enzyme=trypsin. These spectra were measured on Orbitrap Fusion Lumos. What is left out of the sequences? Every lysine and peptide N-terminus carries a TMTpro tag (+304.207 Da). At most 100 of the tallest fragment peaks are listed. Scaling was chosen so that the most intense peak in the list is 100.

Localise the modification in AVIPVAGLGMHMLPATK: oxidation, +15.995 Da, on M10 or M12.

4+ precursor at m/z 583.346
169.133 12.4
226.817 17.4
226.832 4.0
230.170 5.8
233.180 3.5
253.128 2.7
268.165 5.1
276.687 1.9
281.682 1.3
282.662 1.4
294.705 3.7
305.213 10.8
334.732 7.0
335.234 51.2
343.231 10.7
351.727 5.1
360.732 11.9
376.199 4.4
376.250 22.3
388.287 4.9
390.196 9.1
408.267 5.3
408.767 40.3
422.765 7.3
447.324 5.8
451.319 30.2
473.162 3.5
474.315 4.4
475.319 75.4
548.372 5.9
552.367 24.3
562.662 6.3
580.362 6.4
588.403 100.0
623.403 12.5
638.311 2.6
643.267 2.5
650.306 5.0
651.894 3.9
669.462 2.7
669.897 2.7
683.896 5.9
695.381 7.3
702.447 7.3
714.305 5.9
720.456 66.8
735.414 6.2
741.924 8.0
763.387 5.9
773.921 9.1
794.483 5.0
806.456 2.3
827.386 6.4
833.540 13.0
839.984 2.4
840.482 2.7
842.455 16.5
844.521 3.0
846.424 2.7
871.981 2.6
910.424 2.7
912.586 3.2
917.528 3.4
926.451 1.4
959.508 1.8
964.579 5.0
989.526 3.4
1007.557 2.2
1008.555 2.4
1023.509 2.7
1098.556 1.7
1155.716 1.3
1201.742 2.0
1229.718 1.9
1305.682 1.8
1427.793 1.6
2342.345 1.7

A modification at M10 accounts for b11^2 at 683.896, y6 at 964.579 and b10 at 1229.718, whereas one at M12 does not. With the modification at M10, the peptide reads AVIPVAGLGM(+15.99)HMLPATK.

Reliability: 99%
Ion assignments: 451.319: y1, 552.367: y2, 276.687: y2^2, 623.403: y3, 720.456: y4, 360.732: y4^2, 833.540: y5, 964.579: y6, 773.921: y12^2, 871.981: y14^2, 376.250: b1, 475.319: b2, 588.403: b3, 912.586: b7, 1229.718: b10, 683.896: b11^2, 702.447: y4-H2O, 351.727: y4-H2O^2, 408.267: y5-H2O^2, 741.924: y12-CH4SO^2, 839.984: y14-CH4SO^2, 447.324: a2, 268.165: internal PVA, 473.162: internal GM(+15.99)HM, 305.213: tag ion, 840.482: y14-CH4SO^2+i